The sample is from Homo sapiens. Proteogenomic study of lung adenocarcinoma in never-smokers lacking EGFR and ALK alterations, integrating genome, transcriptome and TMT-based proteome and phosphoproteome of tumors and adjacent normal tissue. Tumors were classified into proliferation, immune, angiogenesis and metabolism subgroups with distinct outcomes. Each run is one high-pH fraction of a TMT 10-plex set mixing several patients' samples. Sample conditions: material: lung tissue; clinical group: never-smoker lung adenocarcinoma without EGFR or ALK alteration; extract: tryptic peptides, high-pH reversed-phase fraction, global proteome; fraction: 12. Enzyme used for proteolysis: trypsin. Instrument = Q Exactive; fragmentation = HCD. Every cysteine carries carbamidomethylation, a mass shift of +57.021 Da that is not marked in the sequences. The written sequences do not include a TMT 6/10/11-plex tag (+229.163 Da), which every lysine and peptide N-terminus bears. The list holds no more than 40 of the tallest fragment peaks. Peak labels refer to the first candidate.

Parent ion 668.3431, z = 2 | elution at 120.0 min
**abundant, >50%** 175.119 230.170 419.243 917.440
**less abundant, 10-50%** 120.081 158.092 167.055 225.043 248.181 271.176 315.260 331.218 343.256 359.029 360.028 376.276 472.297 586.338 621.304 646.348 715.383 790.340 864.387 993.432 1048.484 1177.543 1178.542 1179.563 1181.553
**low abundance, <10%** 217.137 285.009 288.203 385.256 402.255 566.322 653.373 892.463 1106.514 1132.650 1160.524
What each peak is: 175.119 = y_1, 288.203 = y_2, 419.243 = y_3, 621.304 = y_5, 864.387 = y_7, 993.432 = y_8, 343.256 = b_1, 472.297 = b_2, 586.338 = b_3, 715.383 = b_4, 917.440 = b_6, 1048.484 = b_7, 158.092 = y_1-NH3, 271.176 = y_2-NH3, 315.260 = a_1, 230.170 = whole tag
Suggested sequence: IENESDMIR (confidence 0.99)
PTMs: only the fixed ones
Mass error: +1.0 ppm
Share of listed intensity explained: 58%
Bond coverage: 7 of 8
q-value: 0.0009